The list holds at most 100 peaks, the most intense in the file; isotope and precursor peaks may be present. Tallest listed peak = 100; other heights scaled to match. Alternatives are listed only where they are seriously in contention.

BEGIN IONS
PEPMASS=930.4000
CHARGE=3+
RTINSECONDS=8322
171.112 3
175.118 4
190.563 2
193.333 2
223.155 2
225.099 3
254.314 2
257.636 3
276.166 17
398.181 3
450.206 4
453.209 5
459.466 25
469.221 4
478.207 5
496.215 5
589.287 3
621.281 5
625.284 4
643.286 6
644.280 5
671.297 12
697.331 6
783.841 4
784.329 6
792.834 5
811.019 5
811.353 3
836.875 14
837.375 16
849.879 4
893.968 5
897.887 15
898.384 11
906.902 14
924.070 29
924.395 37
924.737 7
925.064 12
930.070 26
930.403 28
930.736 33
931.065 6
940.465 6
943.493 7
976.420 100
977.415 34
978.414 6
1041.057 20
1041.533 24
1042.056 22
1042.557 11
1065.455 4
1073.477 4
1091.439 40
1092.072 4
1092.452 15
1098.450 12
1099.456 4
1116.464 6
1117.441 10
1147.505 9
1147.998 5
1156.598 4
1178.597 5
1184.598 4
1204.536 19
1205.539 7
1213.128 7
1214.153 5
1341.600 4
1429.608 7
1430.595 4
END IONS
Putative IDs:
- EATGHFQESEPFSHIDPEESEETR via the M+1 peak - 90%
Modifications: none; Bonds covered: 10 of 23; Protein match: Condensin complex subunit 1 (NCAPD2, Q15021); Observed mass: 2788.178 Da (M+1 peak)
Assignments: 175.118 = y1, 276.166 = y2, 621.281 = y5, 976.420 = y8, 1091.439 = y9, 1204.536 = y10, 1341.600 = y11, 671.297 = y11 2+, 836.875 = y14 2+, 1073.477 = y18 2+, 496.215 = b5, 643.286 = b6, 1116.464 = b10, 792.834 = b14 2+, 906.902 = b16 2+, 478.207 = b5-H2O, 625.284 = b6-H2O, 1098.450 = b10-H2O, 1429.608 = b13-H2O, 783.841 = b14-H2O 2+, 784.329 = b14-NH3 2+, 897.887 = b16-H2O 2+, 924.070 = p-H2O 3+, 930.070 = p 3+, 225.099 = SH internal, 453.209 = SHID internal, 469.221 = PFSH internal, 697.331 = PFSHID internal, 837.375 = y14 2+ iso1, 898.384 = b16-H2O 2+ iso1, 930.403 = p 3+ iso1, 930.736 = p 3+ iso2, 931.065 = p 3+ iso3, 977.415 = y8 iso1, 978.414 = y8 iso2, 1092.452 = y9 iso1, 1099.456 = b10-H2O iso1, 1205.539 = y10 iso1

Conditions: Sample origin: Homo sapiens. Conditions of this sample: strain: U2OS; material: whole cell lysate; method: SILAC (light vs heavy arginine), Q Exactive Top10 DDA. The digest was prepared with trypsin. The experiment used HCD for fragmentation.